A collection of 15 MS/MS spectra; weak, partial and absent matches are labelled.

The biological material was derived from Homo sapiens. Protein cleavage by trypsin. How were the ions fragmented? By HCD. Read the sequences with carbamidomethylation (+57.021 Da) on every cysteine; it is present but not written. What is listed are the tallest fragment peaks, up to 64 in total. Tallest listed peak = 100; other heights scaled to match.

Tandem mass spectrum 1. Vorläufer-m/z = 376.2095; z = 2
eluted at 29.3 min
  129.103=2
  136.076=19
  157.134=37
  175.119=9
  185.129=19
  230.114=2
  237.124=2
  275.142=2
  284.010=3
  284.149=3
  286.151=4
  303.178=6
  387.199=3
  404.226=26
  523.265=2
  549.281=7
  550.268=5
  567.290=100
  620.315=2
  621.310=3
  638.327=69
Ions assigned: immonium Y at 136.076 | a2 at 157.134 | y1 at 175.119 | b2 at 185.129 | internal-TQ at 230.114 | y4-H2O++ at 275.142 | y4++ at 284.149 | y2-NH3 at 286.151 | y2 at 303.178 | y3-NH3 at 387.199 | y3 at 404.226 | y4-H2O at 549.281 | y4-NH3 at 550.268 | y4 at 567.290 | y5-H2O at 620.315 | y5 at 638.327
Proposed peptides:
1. LAYTQR: secure, 99%

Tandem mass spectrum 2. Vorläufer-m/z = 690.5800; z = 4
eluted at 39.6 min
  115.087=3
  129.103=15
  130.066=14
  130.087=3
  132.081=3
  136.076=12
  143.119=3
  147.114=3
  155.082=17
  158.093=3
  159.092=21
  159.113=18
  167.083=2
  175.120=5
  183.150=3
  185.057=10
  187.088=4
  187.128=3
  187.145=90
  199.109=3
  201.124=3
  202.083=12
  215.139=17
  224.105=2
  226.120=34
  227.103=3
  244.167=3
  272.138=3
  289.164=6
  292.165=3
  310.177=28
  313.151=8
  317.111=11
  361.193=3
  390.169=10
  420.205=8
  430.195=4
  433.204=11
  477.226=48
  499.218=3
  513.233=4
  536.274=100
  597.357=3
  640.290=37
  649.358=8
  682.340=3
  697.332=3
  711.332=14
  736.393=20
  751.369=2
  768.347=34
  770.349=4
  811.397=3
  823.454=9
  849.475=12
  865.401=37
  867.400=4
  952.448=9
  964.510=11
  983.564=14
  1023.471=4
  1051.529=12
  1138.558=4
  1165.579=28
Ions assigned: immonium Y at 136.076 | y1-NH3 at 158.093 | immonium W at 159.092 | a2 at 159.113 | y1 at 175.120 | internal-PGA at 226.120 | y3-NH3 at 272.138 | y3 at 289.164 | internal-PQS at 313.151 | y4 at 420.205 | y9++ at 433.204 | y5 at 477.226 | y6 at 640.290 | y7 at 711.332 | y8 at 768.347 | y9 at 865.401 | y11 at 1023.471
Proposed peptides:
1. SVPQSGPTVRPQ[+0.9840]EDAWASPGAYGMGGR: uncertain, 40%
2. SVPQ[+0.9840]SGPTVRPQEDAWASPGAYGMGGR: uncertain, 40%
3. SVPQSGPTVRPQEDAWASPGAYGMGGR at M+1: outside chance, 10%

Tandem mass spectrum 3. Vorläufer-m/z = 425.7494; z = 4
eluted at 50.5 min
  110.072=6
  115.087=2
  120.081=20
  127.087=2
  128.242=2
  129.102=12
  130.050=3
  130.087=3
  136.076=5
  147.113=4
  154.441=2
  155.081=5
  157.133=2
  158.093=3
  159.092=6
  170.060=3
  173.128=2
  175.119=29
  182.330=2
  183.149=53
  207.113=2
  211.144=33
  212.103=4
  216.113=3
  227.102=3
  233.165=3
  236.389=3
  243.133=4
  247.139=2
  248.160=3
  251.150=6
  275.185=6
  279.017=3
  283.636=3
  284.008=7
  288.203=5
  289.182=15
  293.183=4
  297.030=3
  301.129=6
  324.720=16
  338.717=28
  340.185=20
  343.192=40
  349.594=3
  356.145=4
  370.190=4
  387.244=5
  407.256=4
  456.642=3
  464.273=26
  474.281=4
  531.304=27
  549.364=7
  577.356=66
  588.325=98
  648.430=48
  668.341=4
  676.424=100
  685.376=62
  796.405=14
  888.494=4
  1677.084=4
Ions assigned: immonium H at 110.072 | internal-PG-CO at 127.087 | internal-PG at 155.081 | y1-NH3 at 158.093 | immonium W at 159.092 | y1 at 175.119 | internal-PL-CO at 183.149 | internal-PL at 211.144 | internal-PGG at 212.103 | internal-EP at 227.102 | internal-LE at 243.133 | internal-HL at 251.150 | y2 at 288.203 | b5++ at 289.182 | internal-GGW at 301.129 | b6++ at 338.717 | internal-PLE at 340.185 | y6++ at 343.192 | b7++ at 387.244 | b4 at 464.273 | y3 at 474.281 | y4 at 531.304 | a5 at 549.364 | b5 at 577.356 | y5 at 588.325 | a6 at 648.430 | b6 at 676.424 | y6 at 685.376 | y7-H2O at 796.405
Proposed peptides:
1. RHLGLVPLEPGGWLR: secure, 99%

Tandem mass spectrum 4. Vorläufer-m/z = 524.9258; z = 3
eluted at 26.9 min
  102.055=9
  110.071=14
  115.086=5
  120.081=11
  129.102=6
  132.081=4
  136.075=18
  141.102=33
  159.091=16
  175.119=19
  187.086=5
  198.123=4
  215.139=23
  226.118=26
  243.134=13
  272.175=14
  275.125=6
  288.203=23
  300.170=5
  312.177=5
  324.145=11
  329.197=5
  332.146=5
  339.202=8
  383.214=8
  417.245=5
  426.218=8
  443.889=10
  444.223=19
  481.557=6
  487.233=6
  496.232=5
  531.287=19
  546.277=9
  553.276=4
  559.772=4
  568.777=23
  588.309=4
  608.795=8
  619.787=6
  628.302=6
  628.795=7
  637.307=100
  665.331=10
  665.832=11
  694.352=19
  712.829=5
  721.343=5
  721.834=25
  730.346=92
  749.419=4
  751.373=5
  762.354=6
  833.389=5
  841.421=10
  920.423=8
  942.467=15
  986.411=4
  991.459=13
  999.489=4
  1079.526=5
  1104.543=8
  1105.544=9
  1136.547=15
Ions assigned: immonium E at 102.055 | immonium H at 110.071 | immonium Y at 136.075 | y1 at 175.119 | a2 at 215.139 | b2 at 243.134 | y2 at 312.177 | y3 at 383.214 | y13+++ at 487.233 | y9++ at 496.232 | y4 at 546.277 | y13-H2O++ at 721.343 | y13-NH3++ at 721.834 | y13++ at 730.346 | y6 at 762.354 | y7 at 833.389 | y8 at 920.423 | y9 at 991.459 | y10 at 1104.543 | y10 isotope at 1105.544
Proposed peptides:
1. LEPQ[+0.9840]IASASEYAHR: secure, 99%

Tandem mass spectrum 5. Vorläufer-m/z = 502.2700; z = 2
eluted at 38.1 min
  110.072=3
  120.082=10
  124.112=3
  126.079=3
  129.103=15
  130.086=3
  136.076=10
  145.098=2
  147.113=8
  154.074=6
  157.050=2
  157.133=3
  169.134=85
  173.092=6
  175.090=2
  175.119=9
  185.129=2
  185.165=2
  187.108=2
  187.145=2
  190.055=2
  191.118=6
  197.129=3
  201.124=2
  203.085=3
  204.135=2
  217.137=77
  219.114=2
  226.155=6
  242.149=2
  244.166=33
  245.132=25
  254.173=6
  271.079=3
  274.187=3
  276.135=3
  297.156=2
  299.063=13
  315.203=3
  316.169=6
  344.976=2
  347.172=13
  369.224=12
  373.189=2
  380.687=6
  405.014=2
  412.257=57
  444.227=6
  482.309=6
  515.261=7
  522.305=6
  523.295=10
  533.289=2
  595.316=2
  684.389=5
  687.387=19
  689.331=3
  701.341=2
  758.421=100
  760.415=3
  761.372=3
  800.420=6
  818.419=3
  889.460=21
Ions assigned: immonium F at 120.082 | y1-H2O at 129.103 | y1-NH3 at 130.086 | y1 at 147.113 | internal-MA-CO at 175.090 | internal-AF-CO at 191.118 | internal-MA at 203.085 | a2 at 217.137 | internal-AF at 219.114 | y2-H2O at 226.155 | y2 at 244.166 | b2 at 245.132 | internal-FQ at 276.135 | internal-QPA at 297.156 | y3 at 315.203 | b3 at 316.169 | internal-AFQ at 347.172 | internal-FQP at 373.189 | y4 at 412.257 | internal-AFQP at 444.227 | y6 at 687.387 | y7 at 758.421 | y8 at 889.460
Proposed peptides:
1. LMAFQPAPK at M+1: probable, 90%

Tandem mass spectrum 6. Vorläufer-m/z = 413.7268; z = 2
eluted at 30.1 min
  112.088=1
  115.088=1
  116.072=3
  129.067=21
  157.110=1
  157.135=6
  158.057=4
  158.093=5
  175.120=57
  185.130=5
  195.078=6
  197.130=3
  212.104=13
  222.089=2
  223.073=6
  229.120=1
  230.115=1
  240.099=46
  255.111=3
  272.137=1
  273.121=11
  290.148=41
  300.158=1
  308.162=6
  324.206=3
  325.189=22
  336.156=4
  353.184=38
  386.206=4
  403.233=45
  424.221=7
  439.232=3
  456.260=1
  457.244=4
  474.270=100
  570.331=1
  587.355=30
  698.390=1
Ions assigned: immonium R-NH3 at 112.088 | y1-H2O at 157.110 | internal-IA-CO at 157.135 | y1-NH3 at 158.093 | y1 at 175.120 | internal-IA at 185.130 | a2 at 212.104 | b2-H2O at 222.089 | b2-NH3 at 223.073 | internal-LD at 229.120 | b2 at 240.099 | y2-H2O at 272.137 | y2-NH3 at 273.121 | y2 at 290.148 | internal-ALD at 300.158 | a3 at 325.189 | b3-NH3 at 336.156 | b3 at 353.184 | y3-NH3 at 386.206 | y3 at 403.233 | b4 at 424.221 | y4-H2O at 456.260 | y4-NH3 at 457.244 | y4 at 474.270 | y5-NH3 at 570.331 | y5 at 587.355 | y6-NH3 at 698.390
Proposed peptides:
1. [-17.0265]-QQIALDR: secure, 99%

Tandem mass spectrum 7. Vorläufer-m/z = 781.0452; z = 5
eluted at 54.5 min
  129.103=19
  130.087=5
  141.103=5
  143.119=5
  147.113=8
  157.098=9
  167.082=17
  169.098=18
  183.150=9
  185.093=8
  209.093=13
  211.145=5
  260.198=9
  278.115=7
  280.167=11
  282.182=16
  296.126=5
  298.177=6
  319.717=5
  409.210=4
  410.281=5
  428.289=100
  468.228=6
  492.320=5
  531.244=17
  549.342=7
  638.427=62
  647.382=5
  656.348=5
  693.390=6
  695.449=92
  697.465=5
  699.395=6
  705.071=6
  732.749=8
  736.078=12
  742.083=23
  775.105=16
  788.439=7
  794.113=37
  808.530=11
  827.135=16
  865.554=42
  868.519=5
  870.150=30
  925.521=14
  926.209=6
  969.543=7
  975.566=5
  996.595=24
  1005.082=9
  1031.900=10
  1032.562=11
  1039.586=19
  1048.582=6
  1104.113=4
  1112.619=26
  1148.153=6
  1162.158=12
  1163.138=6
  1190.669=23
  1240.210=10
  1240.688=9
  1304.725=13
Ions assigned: y1-H2O at 129.103 | y1-NH3 at 130.087 | internal-PA-CO at 141.103 | y1 at 147.113 | internal-VG at 157.098 | internal-PS-H2O at 167.082 | internal-PA at 169.098 | internal-PL-CO at 183.150 | internal-PS at 185.093 | internal-PL at 211.145 | y2 at 260.198 | internal-PSI-H2O at 280.167 | internal-PLA at 282.182 | internal-PSI at 298.177 | y6++ at 319.717 | y4-H2O at 410.281 | y4 at 428.289 | internal-PIPAI at 492.320 | b5 at 531.244 | y6 at 638.427 | y13++ at 647.382 | y7 at 695.449 | b19+++ at 699.395 | b20+++ at 742.083 | b21+++ at 775.105 | b22+++ at 794.113 | y8 at 808.530 | b23+++ at 827.135 | y9 at 865.554 | b16++ at 868.519 | b24+++ at 870.150 | y10 at 996.595 | b18++ at 1005.082 | b29+++ at 1031.900 | b19-H2O++ at 1039.586 | b19++ at 1048.582 | b20-NH3++ at 1104.113 | b20++ at 1112.619 | b21++ at 1162.158 | b22++ at 1190.669 | b23++ at 1240.210 | b24++ at 1304.725
Proposed peptides:
1. KSEADKRGLTPLARIVSWSQVGVEPSIMGIGPIPAIK: probable, 90%

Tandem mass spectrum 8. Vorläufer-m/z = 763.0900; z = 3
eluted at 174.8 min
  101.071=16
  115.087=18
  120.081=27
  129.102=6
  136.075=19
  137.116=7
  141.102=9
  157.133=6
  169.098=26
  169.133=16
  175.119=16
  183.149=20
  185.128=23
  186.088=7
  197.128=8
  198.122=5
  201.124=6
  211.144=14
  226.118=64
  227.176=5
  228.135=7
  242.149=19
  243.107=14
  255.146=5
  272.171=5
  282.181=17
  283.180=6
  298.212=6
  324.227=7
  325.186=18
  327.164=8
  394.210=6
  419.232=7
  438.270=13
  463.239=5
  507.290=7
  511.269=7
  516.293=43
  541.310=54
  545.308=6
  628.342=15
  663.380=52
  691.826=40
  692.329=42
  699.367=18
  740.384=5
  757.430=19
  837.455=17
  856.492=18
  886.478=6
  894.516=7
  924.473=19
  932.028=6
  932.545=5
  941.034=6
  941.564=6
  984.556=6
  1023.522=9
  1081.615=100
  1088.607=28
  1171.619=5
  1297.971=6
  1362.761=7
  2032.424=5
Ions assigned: immonium Q at 101.071 | immonium F at 120.081 | a2 at 157.133 | y1 at 175.119 | b2 at 185.128 | y2-NH3 at 255.146 | y2 at 272.171 | internal-PAL at 282.181 | b3 at 298.212 | internal-PQV at 325.186 | internal-APQP at 394.210 | y3 at 419.232 | internal-LPQV at 438.270 | internal-PQPAL at 507.290 | y4 at 516.293 | y9++ at 541.310 | internal-PQVQIP at 663.380 | b7 at 699.367 | y6 at 757.430 | y7 at 856.492 | b9 at 924.473 | y8 at 984.556 | y9 at 1081.615
Proposed peptides:
1. ALLQDSAPQPALPQVQIPFPR at M+1: probable, 90%

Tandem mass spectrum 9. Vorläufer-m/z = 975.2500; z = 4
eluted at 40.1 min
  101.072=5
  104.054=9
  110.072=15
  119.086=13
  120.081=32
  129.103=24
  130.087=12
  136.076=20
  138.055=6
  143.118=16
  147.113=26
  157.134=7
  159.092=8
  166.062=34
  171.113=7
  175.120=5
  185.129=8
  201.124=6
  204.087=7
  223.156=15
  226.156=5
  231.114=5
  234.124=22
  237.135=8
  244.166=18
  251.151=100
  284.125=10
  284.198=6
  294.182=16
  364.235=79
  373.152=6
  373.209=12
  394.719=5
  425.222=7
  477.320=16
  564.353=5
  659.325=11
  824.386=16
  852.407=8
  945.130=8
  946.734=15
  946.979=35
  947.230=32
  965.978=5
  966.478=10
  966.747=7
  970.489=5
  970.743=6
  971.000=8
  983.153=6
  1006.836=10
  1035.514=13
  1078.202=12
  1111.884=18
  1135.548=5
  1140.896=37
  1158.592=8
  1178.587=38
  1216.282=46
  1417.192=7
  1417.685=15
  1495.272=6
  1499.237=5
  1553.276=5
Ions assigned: immonium Q at 101.072 | immonium M at 104.054 | immonium H at 110.072 | immonium F at 120.081 | y1-H2O at 129.103 | y1-NH3 at 130.087 | immonium Y at 136.076 | y1 at 147.113 | internal-AI-CO at 157.134 | immonium W at 159.092 | internal-AI at 185.129 | internal-IS at 201.124 | a2 at 223.156 | b2 at 251.151 | y2 at 294.182 | b3 at 364.235 | y3 at 425.222 | b4 at 477.320 | b5 at 564.353 | y5 at 659.325 | y14++ at 824.386 | y24+++ at 945.130 | y33++++ at 946.734 | y33++++ isotope at 946.979 | y33++++ 2nd isotope at 947.230 | precursor-NH3++++ at 970.743 | precursor-NH3++++ isotope at 971.000 | y27+++ at 1035.514 | y28+++ at 1078.202 | y29+++ at 1111.884 | y30+++ at 1140.896 | y31+++ at 1178.587 | y32+++ at 1216.282 | y24++ at 1417.192 | y24++ isotope at 1417.685
Proposed peptides:
1. IHLISTQSAIPYALRVELEDWNGRTSTADYAMFK at M+1: probable, 85%

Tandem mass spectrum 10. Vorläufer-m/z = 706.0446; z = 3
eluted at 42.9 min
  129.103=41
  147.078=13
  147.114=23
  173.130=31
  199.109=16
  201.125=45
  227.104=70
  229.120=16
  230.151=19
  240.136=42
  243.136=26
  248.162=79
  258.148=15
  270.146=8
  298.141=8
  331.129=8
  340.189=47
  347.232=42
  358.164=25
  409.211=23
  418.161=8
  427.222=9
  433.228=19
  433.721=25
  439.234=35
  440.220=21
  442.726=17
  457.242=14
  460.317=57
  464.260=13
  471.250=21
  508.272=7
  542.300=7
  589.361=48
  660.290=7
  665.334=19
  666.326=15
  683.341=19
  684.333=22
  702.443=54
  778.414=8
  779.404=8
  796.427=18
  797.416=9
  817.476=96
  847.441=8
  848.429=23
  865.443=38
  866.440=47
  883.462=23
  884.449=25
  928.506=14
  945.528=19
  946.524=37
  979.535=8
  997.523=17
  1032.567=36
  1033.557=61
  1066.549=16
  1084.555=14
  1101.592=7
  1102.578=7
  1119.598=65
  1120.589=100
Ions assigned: y1-H2O at 129.103 | y1 at 147.114 | internal-LS-CO at 173.130 | internal-PE-CO at 199.109 | internal-LS at 201.125 | internal-PE at 227.104 | internal-DL at 229.120 | a2 at 230.151 | b2-H2O at 240.136 | internal-EL at 243.136 | y2 at 248.162 | b2 at 258.148 | internal-APE at 298.141 | internal-PEL at 340.189 | y3 at 347.232 | internal-Q[+0.9840]DL at 358.164 | internal-PELS at 427.222 | b8-H2O++ at 433.228 | b8-NH3++ at 433.721 | b4-H2O at 439.234 | b4-NH3 at 440.220 | b4 at 457.242 | y4 at 460.317 | internal-DLEL at 471.250 | y9-H2O++ at 508.272 | b10++ at 542.300 | y5 at 589.361 | b6-H2O at 665.334 | b6 at 683.341 | y6 at 702.443 | b7-H2O at 778.414 | b7-NH3 at 779.404 | b7 at 796.427 | y7 at 817.476 | b8-H2O at 865.443 | b8-NH3 at 866.440 | b8 at 883.462 | y8-H2O at 928.506 | y8 at 946.524 | y9 at 1033.557 | b10-NH3 at 1066.549 | y10-H2O at 1102.578 | y10 at 1120.589
Proposed peptides:
1. EKQAPELSLSSQ[+0.9840]DLELVTK: favoured, 75%
2. EKQ[+0.9840]APELSLSSQDLELVTK: outside chance, 15%
3. EKQAPELSLSSQDLELVTK at M+1: outside chance, 10%

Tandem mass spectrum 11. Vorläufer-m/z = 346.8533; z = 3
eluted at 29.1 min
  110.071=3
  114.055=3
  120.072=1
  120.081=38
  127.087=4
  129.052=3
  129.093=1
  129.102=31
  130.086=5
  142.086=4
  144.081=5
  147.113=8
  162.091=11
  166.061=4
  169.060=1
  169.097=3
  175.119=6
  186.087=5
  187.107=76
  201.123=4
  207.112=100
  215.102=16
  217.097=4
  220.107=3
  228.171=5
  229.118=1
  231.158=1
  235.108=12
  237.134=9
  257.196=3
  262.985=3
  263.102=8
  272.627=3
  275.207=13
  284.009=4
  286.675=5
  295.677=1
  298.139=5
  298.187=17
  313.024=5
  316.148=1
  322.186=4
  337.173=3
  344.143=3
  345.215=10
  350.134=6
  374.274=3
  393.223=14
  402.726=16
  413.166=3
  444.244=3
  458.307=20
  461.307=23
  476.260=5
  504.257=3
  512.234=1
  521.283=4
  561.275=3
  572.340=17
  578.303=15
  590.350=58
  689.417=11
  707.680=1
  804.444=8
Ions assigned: immonium F at 120.081 | y1-H2O at 129.102 | y1-NH3 at 130.086 | y1 at 147.113 | internal-SV-H2O at 169.097 | internal-SV at 187.107 | internal-VE-CO at 201.123 | a2 at 207.112 | internal-DV at 215.102 | b2-H2O at 217.097 | internal-VK at 228.171 | internal-VE at 229.118 | y4++ at 231.158 | b2 at 235.108 | y2-H2O at 257.196 | internal-FD at 263.102 | y2 at 275.207 | y5-H2O++ at 286.675 | y5++ at 295.677 | internal-VES-H2O at 298.139 | internal-VES at 316.148 | internal-DVE at 344.143 | y6++ at 345.215 | b3 at 350.134 | y3 at 374.274 | y7++ at 402.726 | internal-ESVK at 444.244 | y4 at 461.307 | y8++ at 476.260 | y5-H2O at 572.340 | y5 at 590.350 | y6 at 689.417 | y7 at 804.444
Proposed peptides:
1. SFDVESVKK: secure, 99%

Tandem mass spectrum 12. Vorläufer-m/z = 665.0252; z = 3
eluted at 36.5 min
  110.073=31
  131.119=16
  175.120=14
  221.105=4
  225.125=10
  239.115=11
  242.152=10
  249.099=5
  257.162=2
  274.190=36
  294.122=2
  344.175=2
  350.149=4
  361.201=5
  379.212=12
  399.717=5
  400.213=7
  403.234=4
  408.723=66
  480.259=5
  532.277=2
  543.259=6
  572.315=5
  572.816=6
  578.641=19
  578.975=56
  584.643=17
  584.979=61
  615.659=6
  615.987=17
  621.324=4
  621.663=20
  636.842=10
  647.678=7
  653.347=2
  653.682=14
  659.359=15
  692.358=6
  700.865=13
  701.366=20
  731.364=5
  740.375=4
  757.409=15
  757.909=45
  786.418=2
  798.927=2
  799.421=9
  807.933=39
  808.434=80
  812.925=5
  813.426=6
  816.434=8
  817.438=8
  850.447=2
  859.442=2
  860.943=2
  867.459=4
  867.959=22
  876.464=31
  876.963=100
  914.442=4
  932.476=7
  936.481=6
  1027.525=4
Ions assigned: immonium H at 110.073 | y1 at 175.120 | b2-NH3 at 225.125 | b2 at 242.152 | y2-NH3 at 257.162 | y2 at 274.190 | b3-H2O at 361.201 | b3 at 379.212 | y6-H2O++ at 399.717 | y6-NH3++ at 400.213 | y3 at 403.234 | y6++ at 408.723 | b4 at 480.259 | y4 at 532.277 | internal-QREE at 543.259 | y9++ at 572.315 | y9++ isotope at 572.816 | y14+++ at 584.643 | b11++ at 653.347 | y11-NH3++ at 692.358 | y11++ at 700.865 | y11++ isotope at 701.366 | y12++ at 757.409 | y13-H2O++ at 798.927 | y13++ at 807.933 | y6 at 816.434 | b7 at 850.447 | y14-H2O++ at 867.459 | y14++ at 876.464 | y7-NH3 at 914.442 | y8-NH3 at 1027.525
Proposed peptides:
1. LQHTLQ[+0.9840]QVLDQREEVR: uncertain, 55%
2. LQHTLQQ[+0.9840]VLDQREEVR: uncertain, 45%

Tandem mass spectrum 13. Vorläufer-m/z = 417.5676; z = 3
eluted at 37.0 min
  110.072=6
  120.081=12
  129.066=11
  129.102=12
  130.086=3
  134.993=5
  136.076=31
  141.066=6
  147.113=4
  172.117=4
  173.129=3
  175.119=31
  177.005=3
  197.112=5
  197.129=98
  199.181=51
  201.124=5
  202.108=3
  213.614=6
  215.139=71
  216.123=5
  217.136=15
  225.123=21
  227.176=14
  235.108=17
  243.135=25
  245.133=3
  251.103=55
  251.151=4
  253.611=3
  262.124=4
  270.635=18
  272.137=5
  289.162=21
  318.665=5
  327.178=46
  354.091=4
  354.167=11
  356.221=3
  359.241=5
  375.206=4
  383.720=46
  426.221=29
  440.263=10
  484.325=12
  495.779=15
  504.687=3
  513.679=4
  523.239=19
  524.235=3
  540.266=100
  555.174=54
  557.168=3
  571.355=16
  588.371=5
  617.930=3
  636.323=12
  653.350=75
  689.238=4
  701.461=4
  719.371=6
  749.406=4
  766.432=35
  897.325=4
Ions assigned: immonium H at 110.072 | y1 at 175.119 | internal-II-CO at 199.181 | y3++ at 213.614 | a2 at 215.139 | b2-H2O at 225.123 | internal-II at 227.176 | b2 at 243.135 | y4-NH3++ at 262.124 | y4++ at 270.635 | y2-NH3 at 272.137 | y2 at 289.162 | y5-NH3++ at 318.665 | y5++ at 327.178 | b3-H2O at 354.167 | internal-LEI at 356.221 | y6-NH3++ at 375.206 | y6++ at 383.720 | y3 at 426.221 | y7++ at 440.263 | y8-H2O++ at 495.779 | y4-NH3 at 523.239 | y4 at 540.266 | y5-NH3 at 636.323 | y5 at 653.350 | y6-NH3 at 749.406 | y6 at 766.432
Proposed peptides:
1. ELEIIINHNR: secure, 99%

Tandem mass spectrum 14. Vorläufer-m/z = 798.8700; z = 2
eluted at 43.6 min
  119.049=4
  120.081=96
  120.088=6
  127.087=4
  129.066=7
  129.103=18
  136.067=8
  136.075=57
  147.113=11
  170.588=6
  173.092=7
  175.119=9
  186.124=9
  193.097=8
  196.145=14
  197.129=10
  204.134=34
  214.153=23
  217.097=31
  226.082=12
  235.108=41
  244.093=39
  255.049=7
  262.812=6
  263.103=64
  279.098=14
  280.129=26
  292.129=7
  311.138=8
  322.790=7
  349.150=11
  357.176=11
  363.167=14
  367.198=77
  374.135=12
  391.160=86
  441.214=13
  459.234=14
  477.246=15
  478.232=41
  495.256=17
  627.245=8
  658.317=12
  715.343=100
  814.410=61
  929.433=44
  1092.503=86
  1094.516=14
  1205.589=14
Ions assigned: immonium F at 120.081 | y1-H2O at 129.103 | immonium Y at 136.075 | y1 at 147.113 | y2-H2O at 186.124 | y2 at 204.134 | a2 at 235.108 | internal-DQ at 244.093 | b2 at 263.103 | internal-YD at 279.098 | internal-YQ at 292.129 | internal-GYQ at 349.150 | internal-DQI at 357.176 | a3 at 363.167 | y3 at 367.198 | b3-NH3 at 374.135 | b3 at 391.160 | y4-H2O at 477.246 | y4-NH3 at 478.232 | y4 at 495.256 | y5 at 658.317 | y6 at 715.343 | y7 at 814.410 | y8 at 929.433 | y9 at 1092.503 | y10 at 1205.589
Proposed peptides:
1. FDQIYDVGYQYGK at M+1: probable, 90%

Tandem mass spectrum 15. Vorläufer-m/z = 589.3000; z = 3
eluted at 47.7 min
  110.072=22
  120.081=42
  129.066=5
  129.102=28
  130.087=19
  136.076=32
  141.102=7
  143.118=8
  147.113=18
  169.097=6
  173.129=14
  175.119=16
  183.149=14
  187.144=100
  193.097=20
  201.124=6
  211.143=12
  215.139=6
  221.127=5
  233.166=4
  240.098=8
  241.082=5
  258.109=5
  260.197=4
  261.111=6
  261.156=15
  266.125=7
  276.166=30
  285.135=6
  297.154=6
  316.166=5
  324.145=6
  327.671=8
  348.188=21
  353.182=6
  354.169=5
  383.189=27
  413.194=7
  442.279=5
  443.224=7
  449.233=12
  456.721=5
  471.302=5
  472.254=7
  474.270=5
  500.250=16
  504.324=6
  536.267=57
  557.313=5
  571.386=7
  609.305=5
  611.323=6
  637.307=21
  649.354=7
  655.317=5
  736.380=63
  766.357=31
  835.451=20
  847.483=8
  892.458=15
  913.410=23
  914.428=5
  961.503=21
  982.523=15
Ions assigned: immonium H at 110.072 | immonium F at 120.081 | y1-H2O at 129.102 | y1-NH3 at 130.087 | y1 at 147.113 | internal-SL-CO at 173.129 | internal-SL at 201.124 | b2-H2O at 240.098 | b2-NH3 at 241.082 | b2 at 258.109 | y3 at 261.156 | internal-HQ at 266.125 | internal-FH at 285.135 | y4 at 348.188 | b3-H2O at 353.182 | b3-NH3 at 354.169 | b6-H2O++ at 383.189 | internal-FHQ at 413.194 | y5 at 449.233 | b7-H2O++ at 456.721 | b4-H2O at 500.250 | y6 at 536.267 | b5-H2O at 637.307 | y7 at 649.354 | b5 at 655.317 | y8 at 736.380 | b6-NH3 at 766.357 | y9 at 835.451 | y10 at 982.523
Proposed peptides:
1. QELFHQFVSLSTSGGK at M+1: probable, 85%
2. QELFHQ[+0.9840]FVSLSTSGGK: outside chance, 5%